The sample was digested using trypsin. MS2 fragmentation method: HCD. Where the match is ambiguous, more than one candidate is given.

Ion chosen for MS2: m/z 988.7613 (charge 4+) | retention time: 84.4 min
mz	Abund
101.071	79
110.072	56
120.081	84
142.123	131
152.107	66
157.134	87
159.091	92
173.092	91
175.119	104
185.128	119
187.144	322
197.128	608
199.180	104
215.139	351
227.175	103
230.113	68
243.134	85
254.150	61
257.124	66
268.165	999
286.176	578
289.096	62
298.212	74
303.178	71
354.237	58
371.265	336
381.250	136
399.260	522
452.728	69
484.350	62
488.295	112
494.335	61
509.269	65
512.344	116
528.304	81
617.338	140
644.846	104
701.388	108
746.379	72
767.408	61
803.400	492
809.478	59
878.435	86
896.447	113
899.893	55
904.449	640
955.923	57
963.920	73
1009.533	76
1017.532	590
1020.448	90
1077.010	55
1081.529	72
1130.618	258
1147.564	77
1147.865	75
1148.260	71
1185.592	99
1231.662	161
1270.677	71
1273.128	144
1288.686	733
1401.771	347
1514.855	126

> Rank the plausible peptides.
LTALIESVLTTHQPTWDDC[Carbamidomethyl]QQLLGTLLTGEEK[Carbamidomethyl]QR - high, 85%; or LTALIESVLTTHQPTWDDC[Carbamidomethyl]QQLLGTLLTGEE[Carbamidomethyl]KQR - very low, 5%
Too few site-determining ions to place the modification firmly.

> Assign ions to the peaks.
mz,ion
101.07,immonium Q
110.07,immonium H
157.13,internal AL-CO
159.09,immonium W
173.09,internal TA
175.12,y1
185.13,internal AL
187.14,a2
197.13,b2-H2O
199.18,internal LI-CO
215.14,b2
227.18,internal LI
243.13,internal IE
257.12,internal QQ
268.17,b3-H2O
286.18,b3
289.10,internal C[Carbamidomethyl]Q
298.21,internal ALI
303.18,y2
371.27,a4
381.25,b4-H2O
399.26,b4
452.73,y7^2+
484.35,a5
488.30,y3
494.34,b5-H2O
509.27,y8^2+
512.34,b5
617.34,y4
644.85,y11^2+
701.39,y12^2+
746.38,y5
803.40,y6
809.48,b8-H2O
904.45,y7
1017.53,y8
1130.62,y9
1147.56,y29^3+
1231.66,y10
1270.68,y11-H2O
1273.13,y21^2+
1288.69,y11
1401.77,y12
1514.86,y13